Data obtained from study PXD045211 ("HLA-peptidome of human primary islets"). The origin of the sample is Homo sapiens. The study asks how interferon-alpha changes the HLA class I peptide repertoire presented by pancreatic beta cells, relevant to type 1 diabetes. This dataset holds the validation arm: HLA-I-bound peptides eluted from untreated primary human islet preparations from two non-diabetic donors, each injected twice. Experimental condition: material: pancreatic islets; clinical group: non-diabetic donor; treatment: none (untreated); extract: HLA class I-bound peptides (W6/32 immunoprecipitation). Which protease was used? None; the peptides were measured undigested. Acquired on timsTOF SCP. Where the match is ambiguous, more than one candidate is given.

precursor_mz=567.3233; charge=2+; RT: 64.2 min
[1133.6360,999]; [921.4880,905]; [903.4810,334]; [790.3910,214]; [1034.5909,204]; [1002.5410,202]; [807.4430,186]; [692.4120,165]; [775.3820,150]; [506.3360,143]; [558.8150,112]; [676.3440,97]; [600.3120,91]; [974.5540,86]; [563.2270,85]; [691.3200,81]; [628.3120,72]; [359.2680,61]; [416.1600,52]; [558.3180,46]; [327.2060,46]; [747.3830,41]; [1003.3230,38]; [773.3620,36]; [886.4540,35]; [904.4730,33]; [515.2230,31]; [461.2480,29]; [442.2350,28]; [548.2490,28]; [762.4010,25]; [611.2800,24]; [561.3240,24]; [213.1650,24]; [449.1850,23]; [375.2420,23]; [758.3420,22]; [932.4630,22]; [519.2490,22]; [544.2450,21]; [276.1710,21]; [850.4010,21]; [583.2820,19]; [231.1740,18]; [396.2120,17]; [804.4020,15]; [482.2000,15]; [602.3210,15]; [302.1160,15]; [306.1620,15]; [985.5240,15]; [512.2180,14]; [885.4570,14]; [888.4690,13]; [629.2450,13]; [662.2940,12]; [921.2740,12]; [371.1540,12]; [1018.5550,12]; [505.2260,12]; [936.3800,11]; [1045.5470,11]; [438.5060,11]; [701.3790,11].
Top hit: VINDWFKVL
Probability: 99%
Formula: C56H84N12O13
Calculated monoisotopic mass: 1132.6281 Da
Explained intensity: 83%
Source protein: Rho GTPase-activating protein 12 (ARHGAP12, Q8IWW6)
Species: Homo sapiens
Fragment matches:
b2 213.17
y2 231.17
FK internal 276.17
DW internal 302.12
b3 327.21
y3 359.27
FKV internal 375.24
NDW internal 416.16
b4 442.24
DWF internal 449.19
y7++ 461.25
y4 506.34
p-H2O++ 558.32
p-NH3++ 558.82
WFKV internal 561.32
NDWF internal 563.23
a5 600.31
b5-NH3 611.28
b5 628.31
y5 692.41
a6 747.38
b6-NH3 758.34
b6 775.38
y6 807.44
b7-H2O 885.46
b7-NH3 886.45
b7 903.48
y7-NH3 904.47
y7 921.49
a8 974.55
b8-NH3 985.52
b8 1002.54
y8 1034.59
p 1133.64